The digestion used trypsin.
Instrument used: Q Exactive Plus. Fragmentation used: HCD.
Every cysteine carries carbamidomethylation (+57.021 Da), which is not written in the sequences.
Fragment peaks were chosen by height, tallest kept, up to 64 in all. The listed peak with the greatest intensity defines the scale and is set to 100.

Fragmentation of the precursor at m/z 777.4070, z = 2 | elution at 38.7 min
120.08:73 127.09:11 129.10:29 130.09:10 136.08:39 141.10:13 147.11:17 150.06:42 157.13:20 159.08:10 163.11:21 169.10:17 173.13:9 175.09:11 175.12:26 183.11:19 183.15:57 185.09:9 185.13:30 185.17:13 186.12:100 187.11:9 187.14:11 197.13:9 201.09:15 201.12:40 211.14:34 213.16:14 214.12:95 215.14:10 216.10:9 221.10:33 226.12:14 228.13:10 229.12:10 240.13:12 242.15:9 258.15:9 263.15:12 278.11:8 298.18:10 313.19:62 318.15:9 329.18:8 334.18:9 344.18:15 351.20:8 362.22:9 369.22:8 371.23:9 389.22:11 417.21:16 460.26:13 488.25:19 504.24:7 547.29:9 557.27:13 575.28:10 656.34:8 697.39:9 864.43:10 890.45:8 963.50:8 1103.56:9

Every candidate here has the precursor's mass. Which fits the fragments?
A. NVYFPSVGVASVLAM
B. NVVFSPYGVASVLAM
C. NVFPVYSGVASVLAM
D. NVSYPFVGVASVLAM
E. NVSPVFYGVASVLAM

Best fit: B

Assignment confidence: 99%
Peak assignments: 150.06 = y1+ +M | 221.10 = y2+ +A | 334.18 = y3+ +L | 214.12 = b2+ +NV | 313.19 = b3+ +V | 460.26 = b4+ +F | 547.29 = b5+ +S | 864.43 = b8+ +PYG | 963.50 = b9+ +V | 1103.56 = b11-H2O+ | 186.12 = a2+ | 157.13 = internal-LA-CO | 159.08 = internal-AS | 169.10 = internal-SV-H2O | 185.09 = internal-SP | 185.13 = internal-LA | 185.17 = internal-VL-CO | 187.11 = internal-SV | 213.16 = internal-VL | 228.13 = internal-GVA | 240.13 = internal-VAS-H2O | 258.15 = internal-VAS | 318.15 = internal-PYG | 371.23 = internal-ASVL | 417.21 = internal-PYGV | 488.25 = internal-PYGVA | 575.28 = internal-PYGVAS | 120.08 = imm(F) | 136.08 = imm(Y)